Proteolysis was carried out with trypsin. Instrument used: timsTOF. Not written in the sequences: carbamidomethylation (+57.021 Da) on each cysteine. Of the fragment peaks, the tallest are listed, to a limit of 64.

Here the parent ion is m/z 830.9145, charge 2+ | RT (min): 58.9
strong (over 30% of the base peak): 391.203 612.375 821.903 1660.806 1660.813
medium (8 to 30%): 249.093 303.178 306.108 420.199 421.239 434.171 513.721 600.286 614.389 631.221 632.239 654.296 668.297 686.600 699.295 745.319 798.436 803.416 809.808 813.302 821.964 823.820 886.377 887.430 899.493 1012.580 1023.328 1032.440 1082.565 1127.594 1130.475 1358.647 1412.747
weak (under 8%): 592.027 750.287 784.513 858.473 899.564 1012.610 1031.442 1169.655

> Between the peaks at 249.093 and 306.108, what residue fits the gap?
The spacing of 57.015 matches glycine (G), whose residue mass is 57.021.

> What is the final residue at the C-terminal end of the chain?
The residue is arginine (R).

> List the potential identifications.
TM[Oxidation]GIDDLTGEPLVQR (prob. 0.99)

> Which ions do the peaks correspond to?
m/z 249.093: b2
m/z 303.178: y2
m/z 306.108: b3
m/z 612.375: y5
m/z 798.436: y7
m/z 821.903: precursor-H2O²⁺
m/z 899.493: y8
m/z 1012.580: y9
m/z 1031.442: b10-H2O
m/z 1127.594: y10
m/z 1358.647: b13
m/z 1412.747: y13
m/z 1660.813: precursor

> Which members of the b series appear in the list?
b2, b3 and b13.

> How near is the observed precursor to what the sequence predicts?
Using the theoretical m/z of 830.9142, one obtains an error of +0.4 ppm.

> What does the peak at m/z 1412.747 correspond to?
m/z 1412.747 is y13: the last 13 residues (GIDDLTGEPLVQR), charge 1+.